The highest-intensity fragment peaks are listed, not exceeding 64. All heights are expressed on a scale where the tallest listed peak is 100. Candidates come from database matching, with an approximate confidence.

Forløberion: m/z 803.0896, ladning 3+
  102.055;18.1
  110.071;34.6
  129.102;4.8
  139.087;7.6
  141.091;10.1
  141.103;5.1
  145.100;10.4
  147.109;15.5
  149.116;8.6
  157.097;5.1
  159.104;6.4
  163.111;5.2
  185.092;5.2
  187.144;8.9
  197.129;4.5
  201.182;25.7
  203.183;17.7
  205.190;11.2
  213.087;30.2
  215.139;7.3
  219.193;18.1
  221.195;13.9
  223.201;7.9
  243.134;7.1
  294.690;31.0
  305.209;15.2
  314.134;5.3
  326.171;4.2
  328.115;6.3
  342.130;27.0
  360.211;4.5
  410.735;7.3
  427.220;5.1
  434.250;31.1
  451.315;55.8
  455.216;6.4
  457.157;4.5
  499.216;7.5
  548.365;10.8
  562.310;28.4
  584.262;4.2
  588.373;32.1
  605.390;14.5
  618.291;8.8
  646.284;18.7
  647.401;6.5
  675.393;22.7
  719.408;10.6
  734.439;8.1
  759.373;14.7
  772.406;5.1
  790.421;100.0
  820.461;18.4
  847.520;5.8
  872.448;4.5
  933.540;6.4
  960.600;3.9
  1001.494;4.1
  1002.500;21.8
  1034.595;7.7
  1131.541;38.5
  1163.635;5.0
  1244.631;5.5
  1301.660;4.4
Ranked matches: {"(itraq8)-EQLDPDELETITMHK(itraq8)": "99%"}
Calculated mass: 2406.2562 Da | Mass error: -3.8 ppm | Backbone bonds with an ion: 13 of 14 | Neutral mass: 2406.247 Da
Annotated peaks: 102.055: E immonium, 110.071: H immonium, 185.092: int DP-CO, 187.144: int TI-CO, 197.129: int TI-H2O, 213.087: int DP, 215.139: int TI, 243.134: int EL, 294.690: y2(2+), 305.209: tag ion, 326.171: int LDP, 342.130: int PDE, 360.211: y3(2+), 410.735: y4(2+), 434.250: b1, 451.315: y1, 457.157: int DPDE, 562.310: b2, 588.373: y2, 647.401: a3, 675.393: b3, 719.408: y3, 772.406: b4-H2O, 790.421: b4, 820.461: y4, 933.540: y5, 1002.500: b6, 1034.595: y6, 1131.541: b7, 1163.635: y7, 1244.631: b8

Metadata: The sample was prepared from Capra hircus. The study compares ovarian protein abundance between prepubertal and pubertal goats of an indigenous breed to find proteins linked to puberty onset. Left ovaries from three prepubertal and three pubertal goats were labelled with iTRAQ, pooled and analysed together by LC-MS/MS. Conditions of this sample: strain: Anhui white goat; material: ovary; itraq mix: prepubertal and pubertal ovaries. The peptides result from digestion with trypsin. The spectra were recorded on Q Exactive HF.